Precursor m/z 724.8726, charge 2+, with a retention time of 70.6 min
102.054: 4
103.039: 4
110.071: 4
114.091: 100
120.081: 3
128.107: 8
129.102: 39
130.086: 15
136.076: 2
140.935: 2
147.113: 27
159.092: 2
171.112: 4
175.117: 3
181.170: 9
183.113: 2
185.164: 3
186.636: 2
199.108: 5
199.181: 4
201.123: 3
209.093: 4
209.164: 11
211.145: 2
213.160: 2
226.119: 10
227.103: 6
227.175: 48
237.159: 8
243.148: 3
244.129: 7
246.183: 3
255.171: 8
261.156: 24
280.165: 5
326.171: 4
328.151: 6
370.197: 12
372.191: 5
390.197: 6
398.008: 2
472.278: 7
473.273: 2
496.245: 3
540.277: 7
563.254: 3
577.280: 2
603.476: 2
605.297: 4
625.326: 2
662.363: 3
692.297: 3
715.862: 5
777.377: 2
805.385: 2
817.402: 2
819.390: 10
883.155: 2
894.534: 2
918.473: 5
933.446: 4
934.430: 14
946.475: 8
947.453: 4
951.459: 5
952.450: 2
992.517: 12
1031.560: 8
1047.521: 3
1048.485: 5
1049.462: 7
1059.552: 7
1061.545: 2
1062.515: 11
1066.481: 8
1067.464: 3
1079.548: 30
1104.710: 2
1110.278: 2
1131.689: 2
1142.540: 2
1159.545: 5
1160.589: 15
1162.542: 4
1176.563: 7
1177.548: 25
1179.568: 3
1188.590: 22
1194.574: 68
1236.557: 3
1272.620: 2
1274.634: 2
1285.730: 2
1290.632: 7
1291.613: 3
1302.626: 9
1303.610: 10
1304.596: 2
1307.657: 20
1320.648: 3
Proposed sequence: [Acetyl]-VLDSGFREIENK
Reliability: 99%
Elemental formula: C63H101N17O22
Calculated mass: 1447.7307 Da
Precursor mass error: -0.0 ppm
Explained intensity: 67%
Source protein: Polymeric immunoglobulin receptor (PIGR, P01833)
Species: Homo sapiens
Precursor neutral mass: 1447.731 Da
Ion assignments: 102.054: Imm-E, 114.091: a1, 120.081: Imm-F, 129.102: y1-H2O, 130.086: y1-NH3, 147.113: y1, 227.175: a2, 237.159: b2-H2O, 244.129: y2-NH3, 255.171: b2, 261.156: y2, 370.197: b3, 372.191: y3-H2O, 390.197: y3, 496.245: b5-H2O, 540.277: y9++, 715.862: prec-H2O++, 918.473: y7-NH3, 992.517: y8, 1059.552: b9, 1061.545: y9-H2O, 1062.515: y9-NH3, 1079.548: y9, 1160.589: a10, 1176.563: y10-H2O, 1177.548: y10-NH3, 1188.590: b10, 1194.574: y10, 1274.634: a11, 1290.632: y11-NH3, 1302.626: b11, 1307.657: y11

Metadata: Sampled organism(s): Homo sapiens. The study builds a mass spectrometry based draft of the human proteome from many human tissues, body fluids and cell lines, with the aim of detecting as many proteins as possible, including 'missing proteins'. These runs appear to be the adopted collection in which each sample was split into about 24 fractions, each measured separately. Protease: trypsin. The technique used to fragment the peptides was HCD.